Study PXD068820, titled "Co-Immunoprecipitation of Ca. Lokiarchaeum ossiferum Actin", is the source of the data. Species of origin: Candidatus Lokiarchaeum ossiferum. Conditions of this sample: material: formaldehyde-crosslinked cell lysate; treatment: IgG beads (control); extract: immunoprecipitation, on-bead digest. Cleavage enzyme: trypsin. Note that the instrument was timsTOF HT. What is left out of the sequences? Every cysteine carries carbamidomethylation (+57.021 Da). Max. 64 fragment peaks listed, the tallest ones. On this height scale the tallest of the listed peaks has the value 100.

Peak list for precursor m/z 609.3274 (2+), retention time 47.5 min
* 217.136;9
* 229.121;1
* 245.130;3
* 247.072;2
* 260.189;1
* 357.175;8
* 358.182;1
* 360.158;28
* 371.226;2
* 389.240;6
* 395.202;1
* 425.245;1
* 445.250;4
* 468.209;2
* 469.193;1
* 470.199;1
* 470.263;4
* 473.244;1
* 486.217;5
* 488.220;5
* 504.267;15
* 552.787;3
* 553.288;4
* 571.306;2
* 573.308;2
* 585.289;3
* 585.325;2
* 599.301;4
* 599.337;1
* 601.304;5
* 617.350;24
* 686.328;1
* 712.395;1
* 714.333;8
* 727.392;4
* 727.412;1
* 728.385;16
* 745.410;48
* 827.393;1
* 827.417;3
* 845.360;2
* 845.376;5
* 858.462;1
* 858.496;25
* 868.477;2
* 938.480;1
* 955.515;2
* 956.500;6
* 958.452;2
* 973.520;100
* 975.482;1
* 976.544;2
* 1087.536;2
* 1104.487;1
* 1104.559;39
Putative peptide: IMDIQIDELK [99%]
Elemental formula: C53H92N12O18S | Theoretical neutral mass: 1216.6373 Da | Protein: OsmC family peroxiredoxin (NEF87_001101, A0ABY6HMS8) | Residues: 88-97 | Organism: Candidatus Lokiarchaeum
Assigned peaks:
217.136  a2
245.130  b2
357.175  DIQ internal
360.158  b3
371.226  y3-H2O
389.240  y3
445.250  a4
470.263  DIQI internal
473.244  b4
486.217  QIDE internal
488.220  MDIQ internal
504.267  y4
552.787  y9 2+
573.308  a5
599.337  y5-H2O
601.304  b5
617.350  y5
727.392  y6-H2O
728.385  y6-NH3
745.410  y6
858.496  y7
955.515  y8-H2O
956.500  y8-NH3
958.452  b8
973.520  y8
1087.536  y9-NH3
1104.559  y9